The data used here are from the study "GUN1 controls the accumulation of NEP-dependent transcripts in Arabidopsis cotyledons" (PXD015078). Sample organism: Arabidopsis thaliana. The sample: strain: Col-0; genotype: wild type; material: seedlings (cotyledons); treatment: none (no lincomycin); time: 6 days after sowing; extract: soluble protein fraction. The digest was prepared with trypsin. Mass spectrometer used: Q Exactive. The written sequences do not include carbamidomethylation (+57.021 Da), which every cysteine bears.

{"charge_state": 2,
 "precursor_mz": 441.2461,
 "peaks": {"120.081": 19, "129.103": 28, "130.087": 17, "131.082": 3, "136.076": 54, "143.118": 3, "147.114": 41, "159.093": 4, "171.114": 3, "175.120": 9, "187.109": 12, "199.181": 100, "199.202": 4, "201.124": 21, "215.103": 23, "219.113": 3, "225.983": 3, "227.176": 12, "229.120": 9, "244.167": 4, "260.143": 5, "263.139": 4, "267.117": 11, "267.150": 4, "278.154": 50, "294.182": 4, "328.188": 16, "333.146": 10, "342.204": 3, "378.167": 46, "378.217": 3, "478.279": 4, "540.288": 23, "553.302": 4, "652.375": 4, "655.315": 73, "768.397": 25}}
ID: LIDVYMK, 99%
PTMs: none
Precursor error: +5.5 ppm
Matched intensity: 85%
Bond coverage: 5 of 6
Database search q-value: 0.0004
Assignments:
ion	m/z
y1	147.11
y2	278.15
y4	540.29
y5	655.32
y6	768.40
b2	227.18
b3	342.20
y1-H2O	129.10
y1-NH3	130.09
y2-H2O	260.14
a2	199.18
int DV-CO	187.11
int ID-CO	201.12
int DV	215.10
int ID	229.12
int VY	263.14
int IDV	328.19
int DVY	378.17
imm(Y)	136.08